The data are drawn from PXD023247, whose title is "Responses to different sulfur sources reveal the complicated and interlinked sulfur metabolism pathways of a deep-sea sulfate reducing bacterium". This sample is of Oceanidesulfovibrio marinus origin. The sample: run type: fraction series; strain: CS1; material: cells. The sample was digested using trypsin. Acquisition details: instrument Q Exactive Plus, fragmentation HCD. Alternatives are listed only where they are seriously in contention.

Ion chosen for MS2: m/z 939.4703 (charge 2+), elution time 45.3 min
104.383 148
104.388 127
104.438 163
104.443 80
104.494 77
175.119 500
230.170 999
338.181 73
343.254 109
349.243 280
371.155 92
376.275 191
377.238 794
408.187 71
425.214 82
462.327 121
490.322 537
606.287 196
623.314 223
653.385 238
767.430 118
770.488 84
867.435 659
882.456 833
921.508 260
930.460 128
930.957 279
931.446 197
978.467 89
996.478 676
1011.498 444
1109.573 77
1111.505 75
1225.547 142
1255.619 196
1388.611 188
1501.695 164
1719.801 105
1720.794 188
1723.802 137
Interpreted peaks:
m/z 175.119: y1 +R
m/z 338.181: y2 +Y
m/z 425.214: y3 +S
m/z 623.314: y5 +PT
m/z 867.435: y7 +PF
m/z 996.478: y8 +E
m/z 1111.505: y9 +D
m/z 1225.547: y10 +N
m/z 1388.611: y11 +Y
m/z 1501.695: y12 +L
m/z 377.238: b1 +(tmt)-F
m/z 490.322: b2 +L
m/z 653.385: b3 +Y
m/z 767.430: b4 +N
m/z 882.456: b5 +D
m/z 1011.498: b6 +E
m/z 1255.619: b8 +PF
m/z 408.187: y3-NH3
m/z 606.287: y5-NH3
m/z 978.467: y8-H2O
m/z 349.243: a1
m/z 462.327: a2
m/z 930.460: precursor-H2O^2+
m/z 930.957: precursor-NH3^2+
m/z 230.170: intact tag
Sequence: (tmt)-FLYNDEPFPTSYR
Probability correct: 99%
Close rivals: none
PTMs: a TMT 6/10/11-plex tag on the N-terminus; Elemental formula: C86[13C]4H125N18[15N]O25; Precursor neutral mass: 1876.926 Da; Residues whose order the peaks leave open: P7-F8, P9-T10